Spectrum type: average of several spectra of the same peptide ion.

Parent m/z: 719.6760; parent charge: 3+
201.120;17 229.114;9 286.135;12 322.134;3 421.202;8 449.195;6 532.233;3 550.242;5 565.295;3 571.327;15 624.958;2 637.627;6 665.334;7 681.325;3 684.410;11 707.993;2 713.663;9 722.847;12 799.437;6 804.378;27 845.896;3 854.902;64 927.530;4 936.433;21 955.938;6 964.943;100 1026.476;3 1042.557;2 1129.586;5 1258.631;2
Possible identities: {"DLGYTYDAESDKDLPWLR": 0.99}
Modified residues: none
Formula: C97H141N23O33
Monoisotopic mass: 2156.0062 Da
Intensity explained: 96%
Backbone bonds with an ion: 14 of 17
Residues the ladder does not order: P15-R18
Peak assignments:
201.120;17[a2] 229.114;9[b2] 286.135;12[b3] 322.134;3[internal GYT] 421.202;8[a4] 449.195;6[b4] 532.233;3[b5-H2O] 550.242;5[b5] 565.295;3[y9++] 571.327;15[y4] 624.958;2[none] 637.627;6[none] 665.334;7[y11++] 681.325;3[y17+++] 684.410;11[y5] 707.993;2[none] 713.663;9[precursor-H2O+++] 722.847;12[y12++] 799.437;6[y6] 804.378;27[y13++] 845.896;3[y14-H2O++] 854.902;64[y14++] 927.530;4[y7] 936.433;21[y15++] 955.938;6[y16-H2O++] 964.943;100[y16++] 1026.476;3[none] 1042.557;2[y8] 1129.586;5[y9] 1258.631;2[y10]

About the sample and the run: Sampled organism(s): Zea mays. Note that fragmentation was by CID.